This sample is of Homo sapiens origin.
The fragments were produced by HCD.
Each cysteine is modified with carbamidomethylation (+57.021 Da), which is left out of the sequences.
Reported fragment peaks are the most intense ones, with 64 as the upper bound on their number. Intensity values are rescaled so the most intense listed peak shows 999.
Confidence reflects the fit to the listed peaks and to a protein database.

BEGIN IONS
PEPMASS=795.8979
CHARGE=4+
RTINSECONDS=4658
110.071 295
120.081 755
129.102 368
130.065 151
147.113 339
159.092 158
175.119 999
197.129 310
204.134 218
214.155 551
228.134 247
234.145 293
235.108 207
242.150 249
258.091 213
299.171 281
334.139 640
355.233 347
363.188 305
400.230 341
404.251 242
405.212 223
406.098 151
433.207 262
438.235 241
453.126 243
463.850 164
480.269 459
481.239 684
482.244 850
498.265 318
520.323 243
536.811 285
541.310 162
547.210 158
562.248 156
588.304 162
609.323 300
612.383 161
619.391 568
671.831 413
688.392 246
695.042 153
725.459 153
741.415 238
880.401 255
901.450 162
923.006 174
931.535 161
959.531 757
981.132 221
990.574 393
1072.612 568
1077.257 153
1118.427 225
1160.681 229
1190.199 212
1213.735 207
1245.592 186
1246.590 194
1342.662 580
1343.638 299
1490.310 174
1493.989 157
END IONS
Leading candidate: IAVHVVPDQLMAFGGSSEPCALCSLHSIGK [90%]
Modified residues: only the fixed ones | Molecular formula: C138H222N38O42S3 | Theoretical neutral mass: 3179.5566 Da | Error: +1.9 ppm | Matched intensity: 38% | Bond coverage: 13 of 29 | Protein's organism: Homo sapiens
Annotated peaks: 147.113 is y1 | 204.134 is y2 | 404.251 is y4 | 541.310 is y5 | 741.415 is y7 | 901.450 is y8 | 1245.592 is y11 | 1342.662 is y12 | 671.831 is y12++ | 880.401 is y17++ | 520.323 is b5 | 619.391 is b6 | 959.531 is b9 | 480.269 is b9++ | 1072.612 is b10 | 536.811 is b10++ | 129.102 is y1-H2O | 931.535 is a9 | 110.071 is immonium H | 120.081 is immonium F | 1246.590 is y11 iso1